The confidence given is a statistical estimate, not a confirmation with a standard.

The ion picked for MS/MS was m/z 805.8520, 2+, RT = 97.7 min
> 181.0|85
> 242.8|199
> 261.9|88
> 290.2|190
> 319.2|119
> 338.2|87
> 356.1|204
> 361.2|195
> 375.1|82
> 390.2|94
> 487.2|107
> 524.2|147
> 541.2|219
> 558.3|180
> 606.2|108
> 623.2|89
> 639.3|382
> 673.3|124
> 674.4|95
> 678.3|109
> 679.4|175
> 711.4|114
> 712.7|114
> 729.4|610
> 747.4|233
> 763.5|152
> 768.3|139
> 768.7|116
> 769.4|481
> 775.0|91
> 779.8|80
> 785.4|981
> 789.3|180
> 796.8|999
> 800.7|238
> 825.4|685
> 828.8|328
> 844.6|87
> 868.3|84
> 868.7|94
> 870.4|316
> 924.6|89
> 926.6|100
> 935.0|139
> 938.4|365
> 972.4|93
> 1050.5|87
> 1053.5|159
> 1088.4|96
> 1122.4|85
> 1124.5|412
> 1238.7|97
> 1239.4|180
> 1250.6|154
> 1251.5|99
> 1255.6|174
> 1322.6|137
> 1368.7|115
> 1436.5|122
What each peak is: y2 +DR = 290.2; y3 +A = 361.2; y4 +Y = 524.2; y5 +D = 639.3; y6 +E = 768.3; y7 +G = 825.4; y8 +L = 938.4; y9 +D = 1053.5; y10 +A = 1124.5; y11 +M = 1255.6; y12 +I = 1368.7; b3 +NQI = 356.1; b4 +M = 487.2; b5 +A = 558.3; b6 +D = 673.3; b9 +LGE = 972.4; b11 +DY = 1250.6; b3-H2O = 338.2; b5-NH3 = 541.2; b7-NH3 = 769.4; precursor-H2O^2 = 796.8; b11+i = 1251.5
Best hit: NQIMADLGEDYADR
Est. probability: 0.99
Modified residues: none
Formula: C66H103N19O26S
Monoisotopic mass: 1609.7042 Da
Matched intensity: 48%
Bond coverage: 11 of 13
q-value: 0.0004
Protein: Polyribonucleotide nucleotidyltransferase (pnp, S7UYB7)
Residues: 274-287
Taxon: Desulfococcus multivorans
Precursor neutral mass: 1609.689 Da
Residues the ladder does not order: N1-Q2, D13-R14

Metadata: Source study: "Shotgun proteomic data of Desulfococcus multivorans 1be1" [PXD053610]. Species: Desulfococcus multivorans DSM 2059. Recorded for this sample: strain: 1be1 (DSM 2059); material: cells; extract: whole-cell lysate, tryptic digest (soluble proteins, shotgun). Protease: trypsin. The instrument used was Bruker Daltonics amaZon series. MS2 resolution: low (0.5 m/z tolerance).